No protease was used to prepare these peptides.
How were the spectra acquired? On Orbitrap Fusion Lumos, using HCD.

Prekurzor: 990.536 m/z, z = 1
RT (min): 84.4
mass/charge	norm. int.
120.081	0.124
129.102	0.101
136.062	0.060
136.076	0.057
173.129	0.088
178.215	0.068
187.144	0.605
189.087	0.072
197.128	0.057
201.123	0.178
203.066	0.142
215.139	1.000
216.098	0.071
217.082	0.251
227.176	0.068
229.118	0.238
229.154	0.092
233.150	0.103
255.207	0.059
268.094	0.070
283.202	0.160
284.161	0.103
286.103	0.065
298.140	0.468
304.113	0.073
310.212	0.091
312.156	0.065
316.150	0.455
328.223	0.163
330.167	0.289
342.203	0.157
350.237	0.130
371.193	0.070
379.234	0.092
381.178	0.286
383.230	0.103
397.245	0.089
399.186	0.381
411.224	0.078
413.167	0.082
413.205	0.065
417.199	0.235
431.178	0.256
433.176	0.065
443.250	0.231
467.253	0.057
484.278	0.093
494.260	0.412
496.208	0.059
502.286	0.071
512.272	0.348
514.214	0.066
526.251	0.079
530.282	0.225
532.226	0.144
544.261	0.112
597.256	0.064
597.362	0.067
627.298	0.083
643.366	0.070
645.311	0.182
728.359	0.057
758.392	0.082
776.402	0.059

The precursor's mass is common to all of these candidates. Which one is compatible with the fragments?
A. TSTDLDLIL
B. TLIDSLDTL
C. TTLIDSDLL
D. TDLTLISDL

Which one? B, TLIDSLDTL.

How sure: 95%
Fragment annotation:
a(2): 187.144
b(2): 215.139
y(2): 233.150
IDS-H2O internal: 298.140
IDS internal: 316.150
b(3): 328.223
y(3)-H2O: 330.167
LID internal: 342.203
SLDT internal: 417.199
DSLD internal: 431.178
b(4): 443.250
a(5): 502.286
b(5)-H2O: 512.272
b(5): 530.282
b(6): 643.366
y(6)-H2O: 645.311
b(7): 758.392
y(7): 776.402